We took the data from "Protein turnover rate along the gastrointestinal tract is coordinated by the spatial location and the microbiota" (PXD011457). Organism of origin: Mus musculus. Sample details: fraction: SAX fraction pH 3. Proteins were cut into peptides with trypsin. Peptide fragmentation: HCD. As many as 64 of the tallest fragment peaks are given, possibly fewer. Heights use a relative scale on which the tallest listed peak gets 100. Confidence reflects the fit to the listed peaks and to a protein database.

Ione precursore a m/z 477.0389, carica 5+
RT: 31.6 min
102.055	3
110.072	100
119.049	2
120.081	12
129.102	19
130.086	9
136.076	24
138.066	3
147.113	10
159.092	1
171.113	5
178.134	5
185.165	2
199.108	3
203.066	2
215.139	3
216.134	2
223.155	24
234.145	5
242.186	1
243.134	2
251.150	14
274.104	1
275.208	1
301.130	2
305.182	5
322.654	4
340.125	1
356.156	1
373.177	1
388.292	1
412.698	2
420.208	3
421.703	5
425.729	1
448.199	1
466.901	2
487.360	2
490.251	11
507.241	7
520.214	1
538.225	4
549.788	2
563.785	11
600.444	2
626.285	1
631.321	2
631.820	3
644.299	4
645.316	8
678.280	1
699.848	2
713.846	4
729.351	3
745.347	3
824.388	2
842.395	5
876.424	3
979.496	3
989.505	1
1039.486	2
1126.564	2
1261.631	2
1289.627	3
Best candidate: HIVERNTEFYHIPTHSDASK (firm, 99%)
Monoisotopic mass: 2380.1560 Da
Mass error: +0.9 ppm
Explained intensity: 87%
Cleavages seen: 14 of 19
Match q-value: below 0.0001
From protein: PDZ and LIM domain protein 5 (Pdlim5, Q8CI51)
Residues: 242-261
Residues the ladder does not order: H1-I2, V3-T7
Ions assigned: 102.055 [immonium E], 110.072 [immonium H], 120.081 [immonium F], 129.102 [y1-H2O+], 130.086 [y1-NH3+], 136.076 [immonium Y], 147.113 [y1+], 171.113 [int PT-CO], 199.108 [int PT], 203.066 [int SD], 216.134 [y2-H2O+], 223.155 [a2+], 234.145 [y2+], 251.150 [b2+], 274.104 [int SDA], 301.130 [int YH], 305.182 [y3+], 322.654 [y6++], 340.125 [int HSD], 373.177 [y7++], 412.698 [y8-H2O++], 420.208 [y4+], 421.703 [y8++], 425.729 [b7++], 448.199 [int FYH], 490.251 [b8++], 507.241 [y5+], 538.225 [int PTHSD], 563.785 [b9++], 626.285 [y6-H2O+], 644.299 [y6+], 645.316 [b10++], 713.846 [b11++], 745.347 [y7+], 824.388 [y8-H2O+], 842.395 [y8+], 979.496 [b8+], 1126.564 [b9+], 1261.631 [a10+], 1289.627 [b10+]